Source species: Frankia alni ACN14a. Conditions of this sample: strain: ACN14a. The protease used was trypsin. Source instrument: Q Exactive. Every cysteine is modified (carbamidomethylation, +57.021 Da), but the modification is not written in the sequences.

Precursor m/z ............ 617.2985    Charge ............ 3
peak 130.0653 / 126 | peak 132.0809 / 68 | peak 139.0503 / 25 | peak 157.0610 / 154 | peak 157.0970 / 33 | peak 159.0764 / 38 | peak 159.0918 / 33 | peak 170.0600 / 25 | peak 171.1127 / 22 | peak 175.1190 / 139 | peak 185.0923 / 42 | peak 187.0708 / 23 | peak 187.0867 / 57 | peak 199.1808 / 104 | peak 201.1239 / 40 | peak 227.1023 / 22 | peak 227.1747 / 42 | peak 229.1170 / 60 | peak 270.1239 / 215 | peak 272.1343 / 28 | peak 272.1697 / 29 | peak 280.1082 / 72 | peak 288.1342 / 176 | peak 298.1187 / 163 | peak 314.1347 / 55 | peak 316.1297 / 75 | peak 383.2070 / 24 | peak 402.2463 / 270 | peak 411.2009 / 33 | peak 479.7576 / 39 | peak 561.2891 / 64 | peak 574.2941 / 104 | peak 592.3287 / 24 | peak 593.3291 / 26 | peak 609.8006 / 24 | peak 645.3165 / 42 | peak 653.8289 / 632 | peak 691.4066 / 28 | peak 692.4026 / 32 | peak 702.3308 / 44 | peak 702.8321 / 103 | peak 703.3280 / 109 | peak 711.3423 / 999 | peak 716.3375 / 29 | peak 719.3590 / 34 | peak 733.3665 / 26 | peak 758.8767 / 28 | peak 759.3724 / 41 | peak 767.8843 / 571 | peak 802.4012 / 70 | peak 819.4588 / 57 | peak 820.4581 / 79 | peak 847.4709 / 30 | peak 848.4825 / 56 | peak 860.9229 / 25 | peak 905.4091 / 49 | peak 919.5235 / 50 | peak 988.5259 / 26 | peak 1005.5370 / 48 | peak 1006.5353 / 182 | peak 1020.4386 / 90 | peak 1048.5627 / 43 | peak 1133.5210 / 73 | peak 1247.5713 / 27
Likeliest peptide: EWIDANYRVEGDLNR
Estimated confidence: near certain
Theoretical neutral mass: 1848.8755 Da
Matched intensity: 65%
Protein: Small ribosomal subunit protein uS13 (rpsM, Q0RRP6)
Neutral mass: 1848.874 Da
Matched peaks:
175.1190: y1
402.2463: y3
574.2941: y5
802.4012: y7
479.7576: y8 2+
561.2891: y9 2+
653.8289: y11 2+
711.3423: y12 2+
767.8843: y13 2+
860.9229: y14 2+
316.1297: b2
272.1343: y2-NH3
609.8006: y10-NH3 2+
645.3165: y11-NH3 2+
702.3308: y12-H2O 2+
702.8321: y12-NH3 2+
758.8767: y13-H2O 2+
759.3724: y13-NH3 2+
298.1187: b2-H2O
411.2009: b3-H2O
288.1342: a2
159.0764: internal DA-CO
187.0708: internal DA
201.1239: internal ID-CO
229.1170: internal ID
159.0918: imm. W
703.3280: y12-NH3 2+ M+1